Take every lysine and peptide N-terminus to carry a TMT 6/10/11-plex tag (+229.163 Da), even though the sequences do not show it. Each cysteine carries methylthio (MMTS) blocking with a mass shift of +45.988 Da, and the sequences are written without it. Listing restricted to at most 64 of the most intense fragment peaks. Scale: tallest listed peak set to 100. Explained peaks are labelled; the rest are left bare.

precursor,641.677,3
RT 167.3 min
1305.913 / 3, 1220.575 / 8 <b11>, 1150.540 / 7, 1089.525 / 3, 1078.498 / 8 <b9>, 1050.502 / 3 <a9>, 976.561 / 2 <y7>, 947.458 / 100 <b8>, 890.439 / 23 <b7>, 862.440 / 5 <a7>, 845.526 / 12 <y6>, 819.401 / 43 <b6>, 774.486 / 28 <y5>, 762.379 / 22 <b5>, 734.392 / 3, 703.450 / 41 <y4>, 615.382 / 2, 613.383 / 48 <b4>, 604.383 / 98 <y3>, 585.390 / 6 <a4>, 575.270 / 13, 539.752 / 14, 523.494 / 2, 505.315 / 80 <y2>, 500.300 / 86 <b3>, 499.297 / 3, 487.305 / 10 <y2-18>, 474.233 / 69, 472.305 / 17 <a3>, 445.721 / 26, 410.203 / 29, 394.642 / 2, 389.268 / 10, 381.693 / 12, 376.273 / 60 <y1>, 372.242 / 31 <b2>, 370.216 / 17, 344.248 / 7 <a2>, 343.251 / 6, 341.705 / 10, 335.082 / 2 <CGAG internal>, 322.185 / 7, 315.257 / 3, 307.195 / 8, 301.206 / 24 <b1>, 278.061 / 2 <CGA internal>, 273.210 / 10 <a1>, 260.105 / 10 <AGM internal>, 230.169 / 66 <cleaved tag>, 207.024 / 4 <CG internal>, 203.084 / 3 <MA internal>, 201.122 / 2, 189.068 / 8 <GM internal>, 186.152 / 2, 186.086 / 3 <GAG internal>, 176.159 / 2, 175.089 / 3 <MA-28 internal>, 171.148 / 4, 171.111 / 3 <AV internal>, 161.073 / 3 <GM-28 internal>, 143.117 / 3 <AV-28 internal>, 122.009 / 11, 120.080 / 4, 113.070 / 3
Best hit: AAQLCGAGMAAVVEK [0.99]
Mods: only the fixed ones | Chemical formula: C76[13C]8H145N19[15N]2O23S3 | Calculated mass: 1922.0193 Da | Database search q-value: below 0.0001 | Observed mass: 1922.009 Da

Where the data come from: The study's record names Mus musculus and Rattus norvegicus. Proteolysis: trypsin. The instrument was Q Exactive HF.